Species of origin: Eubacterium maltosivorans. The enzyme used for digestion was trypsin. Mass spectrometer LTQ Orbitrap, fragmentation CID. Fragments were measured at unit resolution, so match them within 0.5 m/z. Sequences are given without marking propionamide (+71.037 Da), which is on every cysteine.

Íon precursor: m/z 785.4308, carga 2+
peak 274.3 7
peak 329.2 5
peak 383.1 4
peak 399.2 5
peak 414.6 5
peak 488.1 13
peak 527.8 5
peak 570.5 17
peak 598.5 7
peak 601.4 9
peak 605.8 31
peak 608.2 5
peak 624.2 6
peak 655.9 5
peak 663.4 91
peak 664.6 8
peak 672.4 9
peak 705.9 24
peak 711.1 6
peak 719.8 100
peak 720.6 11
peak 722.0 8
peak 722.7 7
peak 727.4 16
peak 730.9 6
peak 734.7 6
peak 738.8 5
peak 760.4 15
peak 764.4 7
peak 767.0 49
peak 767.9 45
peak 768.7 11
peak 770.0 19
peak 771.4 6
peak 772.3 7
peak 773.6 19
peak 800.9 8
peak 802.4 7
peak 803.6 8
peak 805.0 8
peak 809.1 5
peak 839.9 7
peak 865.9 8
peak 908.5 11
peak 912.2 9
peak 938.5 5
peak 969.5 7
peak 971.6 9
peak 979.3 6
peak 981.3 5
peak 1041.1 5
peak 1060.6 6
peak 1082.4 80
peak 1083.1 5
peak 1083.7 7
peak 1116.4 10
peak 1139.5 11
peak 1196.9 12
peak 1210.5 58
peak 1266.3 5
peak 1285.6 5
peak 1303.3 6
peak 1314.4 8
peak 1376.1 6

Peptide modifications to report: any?
The answer is no.

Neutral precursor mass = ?
Take the m/z, subtract 1.00728, multiply what remains by 2, and you get 1568.847 Da.

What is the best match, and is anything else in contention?
GIQDNIEKAIGADIL
Probability correct: 0.99
Competing matches: none close

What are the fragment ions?
488.1 (y5), 601.4 (y6), 605.8 (b12 2+), 624.2 (b6-NH3), 663.4 (b13 2+), 672.4 (y7), 719.8 (b14 2+), 770.0 (b7), 969.5 (b9), 1082.4 (b10), 1139.5 (b11), 1210.5 (b12)